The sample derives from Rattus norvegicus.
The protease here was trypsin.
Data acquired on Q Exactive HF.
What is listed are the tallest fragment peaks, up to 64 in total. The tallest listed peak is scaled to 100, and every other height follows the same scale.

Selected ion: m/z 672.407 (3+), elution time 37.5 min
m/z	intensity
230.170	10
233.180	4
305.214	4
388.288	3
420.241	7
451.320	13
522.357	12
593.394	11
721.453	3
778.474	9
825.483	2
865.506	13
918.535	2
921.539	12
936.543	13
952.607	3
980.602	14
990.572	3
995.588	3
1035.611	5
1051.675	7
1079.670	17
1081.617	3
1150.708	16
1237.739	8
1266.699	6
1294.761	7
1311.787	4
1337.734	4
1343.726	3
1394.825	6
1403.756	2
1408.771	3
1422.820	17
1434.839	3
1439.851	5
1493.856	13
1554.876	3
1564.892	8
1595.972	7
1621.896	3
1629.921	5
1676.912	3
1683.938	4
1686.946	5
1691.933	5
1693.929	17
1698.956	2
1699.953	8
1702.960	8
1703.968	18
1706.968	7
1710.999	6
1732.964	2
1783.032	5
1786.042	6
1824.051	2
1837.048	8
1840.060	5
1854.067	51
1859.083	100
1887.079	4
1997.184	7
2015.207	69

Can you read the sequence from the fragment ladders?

The 3+ precursor at m/z 672.407 corresponds to a neutral mass of 2014.199 Da.

For the y series, read from the C-terminus and start from water plus a proton (19.018):
y1 451.320: +432.302 = K(+304.21)
y2 522.357: +71.037 = A
y3 593.394: +71.037 = A
y4 721.453: +128.059 = Q
y5 778.474: +57.021 = G
y6 865.506: +87.032 = S
y7 936.543: +71.037 = A
y8 1035.611: +99.068 = V
y10 1595.972: +560.361 = possibly K(+304.21) + Q
Taking the last y ion from MH+ leaves 419.23 = D with the terminal +304.21

The b-ion series, read from the N-terminus, with a start of 1.007 (one proton):
b1 420.241: +419.234 = D with the terminal +304.21
b3 980.602: +560.361 = possibly K(+304.21) + Q
b4 1079.670: +99.068 = V
b5 1150.708: +71.038 = A
b6 1237.739: +87.031 = S
b7 1294.761: +57.022 = G
b8 1422.820: +128.059 = Q
b9 1493.856: +71.036 = A
b10 1564.892: +71.036 = A
Taking water and the last b ion from MH+ leaves 432.30 = K(+304.21)

The steps fix (tmtpro)-D<560.361>VASGQAAK(tmtpro), where a mass stands for residues that they leave open.

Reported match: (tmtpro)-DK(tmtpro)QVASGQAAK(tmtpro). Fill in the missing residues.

- K(tmtpro)Q: calculated 560.361, observed 560.361
Its calculated mass is 2014.199 Da, and the precursor gives 2014.199.

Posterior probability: 0.99
Fragment annotation: 2015.21 parent, 1422.82 b8, 1079.67 b4, 1150.71 b5, 980.60 b3, 865.51 y6, 936.54 y7, 451.32 y1, 1493.86 b9, 522.36 y2, 593.39 y3, 778.47 y5, 1237.74 b6, 1564.89 b10, 1595.97 y10, 1051.68 a4, 420.24 b1, 1294.76 b7, 1394.83 a8, 1035.61 y8, 305.21 intact tag, 952.61 a3, 721.45 y4, 918.54 y7-H2O